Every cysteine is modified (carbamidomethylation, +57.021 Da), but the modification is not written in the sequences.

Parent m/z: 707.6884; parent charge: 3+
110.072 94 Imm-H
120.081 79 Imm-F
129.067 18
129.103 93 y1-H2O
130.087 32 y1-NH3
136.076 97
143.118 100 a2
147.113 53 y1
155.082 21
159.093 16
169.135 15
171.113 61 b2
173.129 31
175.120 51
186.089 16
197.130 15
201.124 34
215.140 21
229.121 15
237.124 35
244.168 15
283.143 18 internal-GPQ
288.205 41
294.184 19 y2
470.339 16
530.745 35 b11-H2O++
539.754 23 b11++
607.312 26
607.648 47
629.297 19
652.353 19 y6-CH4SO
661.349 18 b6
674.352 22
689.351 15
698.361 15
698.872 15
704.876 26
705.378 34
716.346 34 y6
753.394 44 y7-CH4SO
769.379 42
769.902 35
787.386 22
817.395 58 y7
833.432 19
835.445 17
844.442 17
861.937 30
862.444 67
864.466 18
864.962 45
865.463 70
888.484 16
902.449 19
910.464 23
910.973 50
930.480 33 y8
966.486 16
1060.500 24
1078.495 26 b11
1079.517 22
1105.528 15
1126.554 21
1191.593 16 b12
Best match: IGPQHQAGSDSLLTGM(+15.99)AFFK
Conf.: 0.90
Alternatives: none close
PTMs: oxidation on M16
Molecular formula: C94H145N25O29S
Error: +3.4 ppm
Bonds covered: 8 of 19
Taxon: Homo sapiens
Residues the ladder does not order: I1-G2, P3-Q6, A7-S11, G15-F18

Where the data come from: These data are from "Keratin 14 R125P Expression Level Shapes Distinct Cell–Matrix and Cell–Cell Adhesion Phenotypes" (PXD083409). The sample is from Homo sapiens. The sample: material: integrin adhesion complexes from keratinocytes; time: 72 h culture; extract: DTBP-crosslinked integrin adhesion complex isolation, in-gel trypsin digestion. Proteins were digested with trypsin. Instrument used: Q Exactive HF.